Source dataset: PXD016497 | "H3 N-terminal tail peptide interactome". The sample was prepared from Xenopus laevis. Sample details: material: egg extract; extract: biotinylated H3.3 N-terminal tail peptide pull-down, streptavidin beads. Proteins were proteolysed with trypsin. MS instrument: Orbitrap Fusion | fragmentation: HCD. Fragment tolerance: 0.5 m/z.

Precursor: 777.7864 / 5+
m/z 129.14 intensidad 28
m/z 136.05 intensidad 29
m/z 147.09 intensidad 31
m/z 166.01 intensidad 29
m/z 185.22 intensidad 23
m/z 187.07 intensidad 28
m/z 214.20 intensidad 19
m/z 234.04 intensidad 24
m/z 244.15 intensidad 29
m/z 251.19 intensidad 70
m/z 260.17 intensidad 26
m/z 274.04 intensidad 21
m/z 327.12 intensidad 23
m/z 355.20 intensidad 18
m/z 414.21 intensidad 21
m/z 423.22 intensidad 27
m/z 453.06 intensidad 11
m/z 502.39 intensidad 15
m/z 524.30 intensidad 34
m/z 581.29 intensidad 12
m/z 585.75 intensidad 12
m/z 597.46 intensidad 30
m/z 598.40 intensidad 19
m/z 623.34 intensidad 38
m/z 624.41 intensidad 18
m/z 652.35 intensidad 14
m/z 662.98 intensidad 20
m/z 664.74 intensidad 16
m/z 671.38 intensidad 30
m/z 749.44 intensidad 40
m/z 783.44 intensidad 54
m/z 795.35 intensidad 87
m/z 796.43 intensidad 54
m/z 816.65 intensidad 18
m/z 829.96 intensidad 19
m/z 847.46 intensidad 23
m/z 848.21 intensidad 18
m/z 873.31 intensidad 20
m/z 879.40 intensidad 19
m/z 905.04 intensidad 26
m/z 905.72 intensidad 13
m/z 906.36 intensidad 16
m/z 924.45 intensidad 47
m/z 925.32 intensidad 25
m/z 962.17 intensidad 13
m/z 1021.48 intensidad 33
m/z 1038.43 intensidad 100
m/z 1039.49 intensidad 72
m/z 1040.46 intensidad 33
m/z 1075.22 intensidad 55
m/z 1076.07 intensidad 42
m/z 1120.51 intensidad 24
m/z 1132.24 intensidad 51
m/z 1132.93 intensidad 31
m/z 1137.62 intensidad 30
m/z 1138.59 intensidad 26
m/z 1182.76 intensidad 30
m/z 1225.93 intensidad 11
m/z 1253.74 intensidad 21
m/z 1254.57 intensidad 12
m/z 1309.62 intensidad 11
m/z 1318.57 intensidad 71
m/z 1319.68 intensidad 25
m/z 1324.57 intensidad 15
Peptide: IHYNKDGSYDMQIQDKVLNVSGELVNEGDVTYIK
Est. probability: 99%
Elemental formula: C170H266N44O58S
Theoretical neutral mass: 3883.8938 Da
Precursor error: +0.5 ppm
Matched intensity: 65%
Bonds covered: 20 of 33
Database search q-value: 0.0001
Precursor neutral mass: 3883.896 Da
Residues whose order the peaks leave open: I1-H2, N4-D10, Q12-I13, K16-L18, V20-G22, G28-D29
Marked peaks: {"129.14": "y1-H2O", "136.05": "imm(Y)", "147.09": "y1", "251.19": "b2", "260.17": "y2", "414.21": "b3", "423.22": "y3", "524.30": "y4", "597.46": "b10^2", "623.34": "y5", "624.41": "y5 M+1", "662.98": "b11^2", "783.44": "b13^2", "795.35": "y7", "796.43": "y7 M+1", "847.46": "b14^2", "879.40": "b23^3", "905.04": "b15^2", "906.36": "y8-H2O", "924.45": "y8", "925.32": "y8 M+1", "1021.48": "y9-NH3", "1038.43": "y9", "1039.49": "y9 M+1", "1075.22": "b18^2", "1120.51": "y10-NH3", "1132.24": "b19^2", "1137.62": "y10", "1138.59": "y10 M+1", "1253.74": "b22^2", "1309.62": "b23-NH3^2 or b23-H2O^2", "1318.57": "b23^2", "1324.57": "b11"}